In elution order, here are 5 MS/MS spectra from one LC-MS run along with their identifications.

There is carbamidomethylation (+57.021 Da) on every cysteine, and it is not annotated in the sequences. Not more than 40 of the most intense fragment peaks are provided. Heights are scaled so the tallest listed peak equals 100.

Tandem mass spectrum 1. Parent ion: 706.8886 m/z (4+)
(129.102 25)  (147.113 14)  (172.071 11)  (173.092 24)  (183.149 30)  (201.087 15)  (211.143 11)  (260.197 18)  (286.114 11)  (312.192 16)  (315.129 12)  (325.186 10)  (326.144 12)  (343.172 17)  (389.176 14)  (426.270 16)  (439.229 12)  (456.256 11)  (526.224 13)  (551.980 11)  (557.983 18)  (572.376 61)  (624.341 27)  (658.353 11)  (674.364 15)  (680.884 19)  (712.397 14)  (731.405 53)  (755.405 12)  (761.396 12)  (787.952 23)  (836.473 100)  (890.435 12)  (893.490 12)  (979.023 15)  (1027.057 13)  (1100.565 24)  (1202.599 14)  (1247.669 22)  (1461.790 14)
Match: (+43.01)-AENGKLVINGNPITIFQERDPSKIK
How sure: 0.85
Not ruled out: nothing close
Intensity explained: 71%
Backbone bonds with an ion: 11 of 24
Fragment matches:
m/z 147.113: y1
m/z 260.197: y2
m/z 572.376: y5
m/z 1247.669: y10
m/z 624.341: y10++
m/z 680.884: y11++
m/z 1461.790: y12
m/z 731.405: y12++
m/z 787.952: y13++
m/z 836.473: y14++
m/z 557.983: y14+++
m/z 893.490: y15++
m/z 979.023: y17++
m/z 755.405: b7
m/z 129.102: y1-H2O
m/z 1027.057: y18-NH3++
m/z 526.224: b5-NH3
m/z 172.071: internal NG
m/z 183.149: internal PI-CO
m/z 211.143: internal PI
m/z 286.114: internal NGN
m/z 312.192: internal PIT
m/z 325.186: internal NPI
m/z 426.270: internal PSKI

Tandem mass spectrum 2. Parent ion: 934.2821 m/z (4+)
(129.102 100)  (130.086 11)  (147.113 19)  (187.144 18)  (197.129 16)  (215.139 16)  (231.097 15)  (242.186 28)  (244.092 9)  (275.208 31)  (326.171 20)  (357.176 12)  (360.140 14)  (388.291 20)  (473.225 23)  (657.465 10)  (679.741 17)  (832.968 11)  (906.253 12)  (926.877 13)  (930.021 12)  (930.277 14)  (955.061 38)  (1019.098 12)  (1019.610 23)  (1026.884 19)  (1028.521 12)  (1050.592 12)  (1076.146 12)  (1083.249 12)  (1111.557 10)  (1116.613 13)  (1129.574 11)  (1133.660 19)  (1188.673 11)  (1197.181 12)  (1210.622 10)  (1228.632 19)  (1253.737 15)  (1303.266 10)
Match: LTEELNKEATVIQDLKTELLQRPGIEDVAVLKK
How sure: 0.90
Not ruled out: nothing close
Intensity explained: 81%
Backbone bonds with an ion: 13 of 32
Fragment matches:
m/z 147.113: y1
m/z 275.208: y2
m/z 388.291: y3
m/z 657.465: y6
m/z 955.061: y17++
m/z 1019.098: y18++
m/z 679.741: y18+++
m/z 1197.181: y21++
m/z 1253.737: y22++
m/z 1303.266: y23++
m/z 215.139: b2
m/z 473.225: b4
m/z 1028.521: b9
m/z 1129.574: b10
m/z 1228.632: b11
m/z 1083.249: b29+++
m/z 129.102: y1-H2O
m/z 130.086: y1-NH3
m/z 1188.673: y21-NH3++
m/z 197.129: b2-H2O
m/z 326.171: b3-H2O
m/z 1111.557: b10-H2O
m/z 1210.622: b11-H2O
m/z 187.144: a2
m/z 930.021: precursor-NH3++++
m/z 231.097: internal TE
m/z 242.186: internal LK
m/z 244.092: internal QD
m/z 357.176: internal ELN
m/z 360.140: internal TEE
m/z 930.277: precursor-NH3++++ M+1

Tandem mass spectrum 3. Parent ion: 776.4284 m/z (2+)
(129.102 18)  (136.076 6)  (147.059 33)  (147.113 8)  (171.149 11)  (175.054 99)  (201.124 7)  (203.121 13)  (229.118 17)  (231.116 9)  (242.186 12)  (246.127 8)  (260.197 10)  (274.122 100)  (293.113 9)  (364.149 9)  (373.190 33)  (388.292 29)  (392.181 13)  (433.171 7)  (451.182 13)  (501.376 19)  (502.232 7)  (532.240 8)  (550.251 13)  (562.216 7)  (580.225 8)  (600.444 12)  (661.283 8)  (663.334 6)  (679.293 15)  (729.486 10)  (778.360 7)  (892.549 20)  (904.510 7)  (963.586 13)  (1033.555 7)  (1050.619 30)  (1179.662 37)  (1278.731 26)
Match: (+43.01)-MVVESAYEVIKLK
How sure: 0.99
Not ruled out: nothing close
Intensity explained: 83%
Backbone bonds with an ion: 12 of 12
Fragment matches:
m/z 147.113: y1
m/z 260.197: y2
m/z 388.292: y3
m/z 501.376: y4
m/z 600.444: y5
m/z 729.486: y6
m/z 892.549: y7
m/z 963.586: y8
m/z 1050.619: y9
m/z 1179.662: y10
m/z 1278.731: y11
m/z 175.054: b1
m/z 274.122: b2
m/z 373.190: b3
m/z 502.232: b4
m/z 129.102: y1-H2O
m/z 242.186: y2-H2O
m/z 147.059: a1
m/z 246.127: a2
m/z 201.124: internal VE-CO
m/z 229.118: internal VE
m/z 293.113: internal YE
m/z 364.149: internal AYE
m/z 392.181: internal YEV
m/z 451.182: internal ESAY
m/z 136.076: immonium Y

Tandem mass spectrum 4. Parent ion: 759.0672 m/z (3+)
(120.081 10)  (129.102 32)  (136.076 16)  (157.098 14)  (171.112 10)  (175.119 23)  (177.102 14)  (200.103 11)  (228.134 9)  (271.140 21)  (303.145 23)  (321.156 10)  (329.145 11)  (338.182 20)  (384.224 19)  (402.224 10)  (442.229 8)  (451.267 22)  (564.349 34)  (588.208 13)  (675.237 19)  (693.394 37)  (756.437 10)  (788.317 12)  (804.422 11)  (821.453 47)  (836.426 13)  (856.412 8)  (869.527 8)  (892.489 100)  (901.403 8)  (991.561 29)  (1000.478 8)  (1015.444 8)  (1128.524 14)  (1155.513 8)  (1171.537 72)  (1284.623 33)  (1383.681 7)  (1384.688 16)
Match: (+43.01)-INLLSHDYGDIVAQELLYR
How sure: 0.99
Not ruled out: nothing close
Intensity explained: 79%
Backbone bonds with an ion: 13 of 18
Fragment matches:
m/z 175.119: y1
m/z 338.182: y2
m/z 451.267: y3
m/z 564.349: y4
m/z 693.394: y5
m/z 821.453: y6
m/z 892.489: y7
m/z 991.561: y8
m/z 157.098: b1
m/z 271.140: b2
m/z 384.224: b3
m/z 836.426: b7
m/z 1171.537: b10
m/z 1284.623: b11
m/z 1383.681: b12
m/z 856.412: b15++
m/z 321.156: y2-NH3
m/z 804.422: y6-NH3
m/z 402.224: y6-H2O++
m/z 129.102: a1
m/z 171.112: internal VA
m/z 200.103: internal AQ
m/z 228.134: internal NL
m/z 329.145: internal AQE
m/z 442.229: internal AQEL
m/z 136.076: immonium Y

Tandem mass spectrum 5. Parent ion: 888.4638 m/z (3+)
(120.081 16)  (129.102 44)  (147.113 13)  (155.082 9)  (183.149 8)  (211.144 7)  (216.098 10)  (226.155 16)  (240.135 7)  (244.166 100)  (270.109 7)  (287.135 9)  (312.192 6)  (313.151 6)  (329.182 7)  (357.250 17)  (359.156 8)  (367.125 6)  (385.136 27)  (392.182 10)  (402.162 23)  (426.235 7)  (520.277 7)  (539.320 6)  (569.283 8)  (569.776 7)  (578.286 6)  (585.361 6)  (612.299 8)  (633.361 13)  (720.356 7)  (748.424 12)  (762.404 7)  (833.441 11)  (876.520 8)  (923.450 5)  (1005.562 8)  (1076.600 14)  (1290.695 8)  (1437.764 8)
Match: (+43.01)-KDDPLTNLNTAFDVAEKYLDIPK
How sure: 0.90
Not ruled out: nothing close
Intensity explained: 85%
Backbone bonds with an ion: 14 of 22
Fragment matches:
m/z 147.113: y1
m/z 244.166: y2
m/z 357.250: y3
m/z 585.361: y5
m/z 748.424: y6
m/z 876.520: y7
m/z 1005.562: y8
m/z 1076.600: y9
m/z 1290.695: y11
m/z 1437.764: y12
m/z 287.135: b2
m/z 402.162: b3
m/z 612.299: b5
m/z 578.286: b10++
m/z 129.102: y1-H2O
m/z 226.155: y2-H2O
m/z 270.109: b2-NH3
m/z 385.136: b3-NH3
m/z 923.450: b8-NH3
m/z 569.283: b10-H2O++
m/z 569.776: b10-NH3++
m/z 183.149: internal PL-CO
m/z 211.144: internal PL
m/z 216.098: internal TN
m/z 312.192: internal PLT
m/z 329.182: internal LTN
m/z 392.182: internal YLD
m/z 426.235: internal PLTN
m/z 520.277: internal KYLD
m/z 539.320: internal PLTNL
m/z 120.081: immonium F

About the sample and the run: This sample is of Homo sapiens origin. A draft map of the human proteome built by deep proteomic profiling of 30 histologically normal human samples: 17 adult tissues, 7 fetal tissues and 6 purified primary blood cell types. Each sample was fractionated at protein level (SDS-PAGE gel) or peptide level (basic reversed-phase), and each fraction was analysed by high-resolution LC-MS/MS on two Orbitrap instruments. Sample details: clinical group: histologically normal; time: fetal; material: testis; extract: basic reversed-phase peptide fractionation; method: basic reversed-phase fractionation, LTQ Orbitrap Elite; fraction: 22. Peptides were generated by digestion with trypsin. The data were collected using HCD fragmentation.